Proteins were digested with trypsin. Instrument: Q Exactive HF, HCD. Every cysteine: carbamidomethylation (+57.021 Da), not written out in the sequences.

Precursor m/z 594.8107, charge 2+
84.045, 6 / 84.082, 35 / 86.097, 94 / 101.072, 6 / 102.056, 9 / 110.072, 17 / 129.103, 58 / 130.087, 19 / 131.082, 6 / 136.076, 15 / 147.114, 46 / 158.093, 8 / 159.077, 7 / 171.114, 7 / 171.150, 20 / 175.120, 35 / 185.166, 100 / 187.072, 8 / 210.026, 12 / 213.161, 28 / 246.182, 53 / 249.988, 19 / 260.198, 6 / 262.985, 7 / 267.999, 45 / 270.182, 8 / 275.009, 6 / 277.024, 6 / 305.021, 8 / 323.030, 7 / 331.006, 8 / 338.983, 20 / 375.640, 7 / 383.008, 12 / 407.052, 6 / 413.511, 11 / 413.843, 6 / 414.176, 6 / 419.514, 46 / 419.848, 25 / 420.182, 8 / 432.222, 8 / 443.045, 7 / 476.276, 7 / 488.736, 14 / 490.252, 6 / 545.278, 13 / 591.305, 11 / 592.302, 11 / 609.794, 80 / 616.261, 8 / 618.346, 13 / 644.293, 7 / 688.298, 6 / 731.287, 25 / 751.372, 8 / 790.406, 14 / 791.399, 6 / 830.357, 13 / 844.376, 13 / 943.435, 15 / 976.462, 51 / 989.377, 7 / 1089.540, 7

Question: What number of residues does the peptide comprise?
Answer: The peptide has 11 residues.

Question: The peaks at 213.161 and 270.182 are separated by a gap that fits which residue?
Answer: Between the peaks lies a gap of 57.021, matching glycine (G), for which the residue mass is 57.021.

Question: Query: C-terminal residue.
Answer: It is lysine (K).

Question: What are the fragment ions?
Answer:
147.114,y1 +K
246.182,y2 +V
490.252,y4 +ED
618.346,y5 +K
790.406,y7 +GD
976.462,y9 +GE
488.736,y9++
1089.540,y10 +L
545.278,y10++
213.161,b2 +VL
270.182,b3 +G
943.435,b9
129.103,y1-H2O
130.087,y1-NH3
185.166,a2
159.077,int GE-CO
171.114,int LG
187.072,int GE
84.045,immonium E-H2O
84.082,immonium K-NH3
86.097,immonium L/I
102.056,immonium E

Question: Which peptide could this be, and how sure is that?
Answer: VLGEGDKEDVK - almost certain

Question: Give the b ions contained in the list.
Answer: b2, b3 and b9.